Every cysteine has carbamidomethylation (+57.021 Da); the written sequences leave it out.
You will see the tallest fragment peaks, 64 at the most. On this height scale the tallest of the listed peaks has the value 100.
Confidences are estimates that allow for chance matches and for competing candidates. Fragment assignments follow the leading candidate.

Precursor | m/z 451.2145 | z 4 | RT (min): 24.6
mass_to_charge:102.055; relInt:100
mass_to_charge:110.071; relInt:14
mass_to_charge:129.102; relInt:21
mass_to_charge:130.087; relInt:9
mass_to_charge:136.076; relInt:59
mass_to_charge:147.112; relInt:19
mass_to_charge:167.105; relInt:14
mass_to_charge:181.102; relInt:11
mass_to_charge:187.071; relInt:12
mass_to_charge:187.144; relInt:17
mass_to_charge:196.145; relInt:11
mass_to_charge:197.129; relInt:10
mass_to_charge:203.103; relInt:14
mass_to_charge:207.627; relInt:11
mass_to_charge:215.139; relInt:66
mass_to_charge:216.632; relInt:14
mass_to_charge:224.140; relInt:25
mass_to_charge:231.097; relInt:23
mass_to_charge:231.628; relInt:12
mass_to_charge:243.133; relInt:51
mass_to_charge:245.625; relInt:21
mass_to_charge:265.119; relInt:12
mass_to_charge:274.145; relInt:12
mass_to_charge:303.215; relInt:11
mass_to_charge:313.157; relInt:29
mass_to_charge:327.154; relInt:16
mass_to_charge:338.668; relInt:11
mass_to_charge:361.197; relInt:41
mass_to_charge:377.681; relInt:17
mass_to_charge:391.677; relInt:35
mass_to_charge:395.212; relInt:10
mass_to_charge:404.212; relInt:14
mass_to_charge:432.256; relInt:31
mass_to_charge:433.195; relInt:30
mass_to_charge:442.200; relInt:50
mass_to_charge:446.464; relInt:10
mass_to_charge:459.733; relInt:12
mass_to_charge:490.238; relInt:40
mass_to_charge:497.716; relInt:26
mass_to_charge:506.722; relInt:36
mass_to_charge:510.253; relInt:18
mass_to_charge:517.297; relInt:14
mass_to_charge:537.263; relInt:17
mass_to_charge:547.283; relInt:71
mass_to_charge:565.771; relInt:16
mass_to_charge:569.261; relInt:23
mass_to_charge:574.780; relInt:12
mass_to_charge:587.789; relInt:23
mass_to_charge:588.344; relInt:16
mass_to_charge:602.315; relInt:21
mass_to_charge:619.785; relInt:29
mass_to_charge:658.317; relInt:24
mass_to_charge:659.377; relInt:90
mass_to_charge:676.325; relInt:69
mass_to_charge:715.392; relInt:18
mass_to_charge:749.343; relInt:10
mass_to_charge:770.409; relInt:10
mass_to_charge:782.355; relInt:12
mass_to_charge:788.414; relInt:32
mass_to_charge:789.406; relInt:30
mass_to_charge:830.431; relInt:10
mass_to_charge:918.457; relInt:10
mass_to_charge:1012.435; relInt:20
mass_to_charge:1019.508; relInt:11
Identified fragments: 147.112 y1; 303.215 y2; 432.256 y3; 216.632 y3^2; 547.283 y4; 274.145 y4^2; 676.325 y5; 338.668 y5^2; 789.406 y6; 395.212 y6^2; 918.457 y7; 459.733 y7^2; 1019.508 y8; 510.253 y8^2; 574.780 y9^2; 129.102 y1-H2O; 130.087 y1-NH3; 207.627 y3-H2O^2; 658.317 y5-H2O; 565.771 y9-H2O^2; 197.129 a2; 102.055 imm(E); 110.071 imm(H); 136.076 imm(Y)
Possible identities:
1) (-17.03)-QLHEYETELEDERK, strong
PTMs: cyclisation to pyroglutamate on the N-terminus
Monoisotopic mass: 1800.8166 Da
Share of listed intensity explained: 38%
Cleavages seen: 9 of 13
Source protein: Myosin-11 (MYH11, P35749)
Residues: 1597-1610
Neutral mass: 1800.829 Da

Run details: Taxon: Homo sapiens. Digestion: trypsin. Peptide fragmentation: HCD.